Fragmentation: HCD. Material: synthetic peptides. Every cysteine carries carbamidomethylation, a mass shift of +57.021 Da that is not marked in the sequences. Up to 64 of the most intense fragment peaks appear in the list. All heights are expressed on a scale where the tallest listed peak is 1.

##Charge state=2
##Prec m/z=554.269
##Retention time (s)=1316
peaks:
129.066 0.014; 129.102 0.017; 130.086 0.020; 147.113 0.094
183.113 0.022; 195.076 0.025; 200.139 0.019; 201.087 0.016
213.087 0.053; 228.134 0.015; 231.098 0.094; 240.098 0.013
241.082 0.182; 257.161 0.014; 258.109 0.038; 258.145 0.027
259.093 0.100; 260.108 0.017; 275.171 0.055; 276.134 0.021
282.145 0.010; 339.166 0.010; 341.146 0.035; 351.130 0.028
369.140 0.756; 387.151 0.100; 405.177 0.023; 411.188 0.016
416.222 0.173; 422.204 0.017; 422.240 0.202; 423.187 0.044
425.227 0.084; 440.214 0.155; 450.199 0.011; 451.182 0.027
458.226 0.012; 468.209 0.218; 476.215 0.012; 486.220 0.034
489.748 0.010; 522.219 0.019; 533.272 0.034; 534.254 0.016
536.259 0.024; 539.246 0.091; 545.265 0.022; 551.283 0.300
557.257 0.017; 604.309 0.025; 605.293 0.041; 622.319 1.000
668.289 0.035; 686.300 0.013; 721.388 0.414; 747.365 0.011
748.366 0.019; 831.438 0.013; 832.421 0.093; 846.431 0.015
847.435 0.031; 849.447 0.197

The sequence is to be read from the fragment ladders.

Precursor m/z 554.269 at 2+ works out to 1106.523 Da neutral mass.

We read the y series from the C-terminus, starting from water plus a proton (19.018):
y1 147.113: +128.095 = K
y2 275.171: +128.058 = Q
y3 422.240: +147.069 = F
y4 551.283: +129.043 = E
y5 622.319: +71.036 = A
y6 721.388: +99.069 = V
y7 849.447: +128.059 = Q
Difference between MH+ and the last y ion: 258.08 = a gap consistent with E + E

b ladder, starting at 1.007 for a proton, read from the N-terminus:
b2 259.093: +258.086 = a gap consistent with E + E
b3 387.151: +128.058 = Q
b4 486.220: +99.069 = V
b5 557.257: +71.037 = A
b6 686.300: +129.043 = E
Delta (MH+ - H2O - last b): 403.22 = a gap, not read here

Putting the steps together: [258.086 Da]QVAEFQK. This is not a full sequence.

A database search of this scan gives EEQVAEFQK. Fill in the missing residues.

258.086 Da is EE, whose residues add up to 258.085.
The peptide's calculated mass is 1106.524 Da.

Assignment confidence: 0.99
Marked peaks:
129.10,y1-H2O
130.09,y1-NH3
147.11,y1
200.14,int. QV-CO
201.09,int. AE
228.13,int. QV
231.10,a2
240.10,int. EQ-H2O
241.08,b2-H2O
257.16,y2-H2O
258.11,int. EQ
258.15,y2-NH3
259.09,b2
275.17,y2
276.13,int. FQ
369.14,b3-H2O
387.15,b3
405.18,int. EFQ
416.22,y7-H2O^2
422.24,y3
425.23,y7^2
458.23,a4
468.21,b4-H2O
476.22,int. AEFQ
486.22,b4
489.75,y8^2
533.27,y4-H2O
534.25,y4-NH3
539.25,b5-H2O
545.27,precursor-H2O^2
551.28,y4
557.26,b5
604.31,y5-H2O
605.29,y5-NH3
622.32,y5
668.29,b6-H2O
686.30,b6
721.39,y6
831.44,y7-H2O
832.42,y7-NH3
849.45,y7